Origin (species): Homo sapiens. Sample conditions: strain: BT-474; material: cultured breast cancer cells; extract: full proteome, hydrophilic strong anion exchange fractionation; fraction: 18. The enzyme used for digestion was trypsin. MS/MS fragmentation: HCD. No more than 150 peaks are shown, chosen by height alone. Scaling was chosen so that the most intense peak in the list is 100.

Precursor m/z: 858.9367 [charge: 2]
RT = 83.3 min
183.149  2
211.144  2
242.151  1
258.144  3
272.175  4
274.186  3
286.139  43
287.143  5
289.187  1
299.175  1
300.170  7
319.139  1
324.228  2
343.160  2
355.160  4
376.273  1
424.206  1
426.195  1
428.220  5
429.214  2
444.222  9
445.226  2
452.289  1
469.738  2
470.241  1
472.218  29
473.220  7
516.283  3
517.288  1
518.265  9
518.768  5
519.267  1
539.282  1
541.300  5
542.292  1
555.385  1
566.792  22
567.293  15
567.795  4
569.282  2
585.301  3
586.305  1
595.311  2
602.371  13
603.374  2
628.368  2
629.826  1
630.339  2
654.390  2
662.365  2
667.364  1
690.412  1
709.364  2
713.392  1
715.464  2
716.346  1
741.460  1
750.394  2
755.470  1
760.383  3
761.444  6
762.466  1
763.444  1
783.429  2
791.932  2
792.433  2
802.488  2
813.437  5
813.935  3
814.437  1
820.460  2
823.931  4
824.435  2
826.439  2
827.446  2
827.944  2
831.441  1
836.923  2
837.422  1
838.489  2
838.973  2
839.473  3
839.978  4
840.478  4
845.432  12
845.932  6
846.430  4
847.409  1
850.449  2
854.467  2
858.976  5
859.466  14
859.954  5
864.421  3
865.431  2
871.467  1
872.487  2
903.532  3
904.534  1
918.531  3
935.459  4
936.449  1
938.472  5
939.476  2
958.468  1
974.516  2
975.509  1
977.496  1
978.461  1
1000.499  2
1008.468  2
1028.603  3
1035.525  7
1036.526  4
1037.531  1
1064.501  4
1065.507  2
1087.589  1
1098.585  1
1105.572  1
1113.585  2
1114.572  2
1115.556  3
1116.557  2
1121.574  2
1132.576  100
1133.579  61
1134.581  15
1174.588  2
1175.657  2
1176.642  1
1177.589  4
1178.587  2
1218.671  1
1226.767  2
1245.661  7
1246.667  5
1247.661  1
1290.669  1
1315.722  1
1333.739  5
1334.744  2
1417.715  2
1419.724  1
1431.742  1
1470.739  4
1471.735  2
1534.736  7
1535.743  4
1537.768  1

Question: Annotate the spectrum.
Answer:
y2 +VR 274.186
y7 938.472
y7²⁺ 469.738
y8 +P 1035.525
y8²⁺ 518.265
y9 +P 1132.576
y9²⁺ 566.792
y10 +L 1245.661
y11 +W 1431.742
b2 +(carb)-EI 286.139
b3 +W 472.218
b4 +L 585.301
y9-H2O 1114.572
y9-NH3 1115.556
a2 258.144
a3 444.222
int. LP-CO 183.149
int. LP 211.144
int. IW-CO 272.175
int. IW 300.170
int. PPQF 470.241
int. PPPQF 567.293
b2 iso1 287.143
a3 iso1 445.226
b3 iso1 473.220
y8²⁺ iso1 518.768
y8²⁺ iso2 519.267
b4 iso1 586.305
y7 iso1 939.476
y8 iso1 1036.526
y8 iso2 1037.531
y9-NH3 iso1 1116.557
y9 iso1 1133.579
y9 iso2 1134.581
y10 iso1 1246.667
y10 iso2 1247.661

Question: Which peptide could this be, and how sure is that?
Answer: (carb)-EIWLPPPQFYEVR
Reliability: 0.99

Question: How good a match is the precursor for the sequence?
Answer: Theory gives m/z 858.9408; the error is then -4.8 ppm.

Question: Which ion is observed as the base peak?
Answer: The ion y9 gives the peak at m/z 1132.576; it corresponds to the last 9 residues (PPPQFYEVR), charge 1+.